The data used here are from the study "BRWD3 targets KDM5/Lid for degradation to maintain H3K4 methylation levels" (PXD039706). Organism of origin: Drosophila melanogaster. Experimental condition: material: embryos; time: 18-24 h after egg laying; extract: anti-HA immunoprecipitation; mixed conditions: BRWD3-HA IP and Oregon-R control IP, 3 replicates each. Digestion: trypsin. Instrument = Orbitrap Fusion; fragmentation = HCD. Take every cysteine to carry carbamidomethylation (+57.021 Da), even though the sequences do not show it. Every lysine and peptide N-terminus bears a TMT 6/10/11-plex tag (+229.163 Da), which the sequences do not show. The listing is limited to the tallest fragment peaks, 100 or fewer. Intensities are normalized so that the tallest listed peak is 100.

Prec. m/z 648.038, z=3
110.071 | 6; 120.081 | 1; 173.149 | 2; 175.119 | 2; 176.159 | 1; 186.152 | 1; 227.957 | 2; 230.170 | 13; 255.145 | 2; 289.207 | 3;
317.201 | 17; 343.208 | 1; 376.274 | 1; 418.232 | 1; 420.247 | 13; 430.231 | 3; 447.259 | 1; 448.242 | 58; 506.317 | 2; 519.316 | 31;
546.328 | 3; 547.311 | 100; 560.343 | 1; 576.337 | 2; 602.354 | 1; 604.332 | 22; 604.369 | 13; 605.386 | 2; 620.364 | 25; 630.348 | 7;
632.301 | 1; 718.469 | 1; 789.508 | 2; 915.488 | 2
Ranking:
* IYVLATHGLLSSDAPR, probable, 90%
Elemental formula: C85[13C]4H145N22[15N]O25
Calculated mass: 1941.0887 Da
Share of listed intensity explained: 10%
Bond coverage: 8 of 15
Precursor neutral mass: 1941.092 Da
Fragment ions:
- 110.071: immonium H
- 175.119: y1
- 230.170: cleaved tag
- 255.145: y2-NH3
- 343.208: y3
- 506.317: b2
- 605.386: b3
- 632.301: y6
- 718.469: b4
- 789.508: b5
- 915.488: y9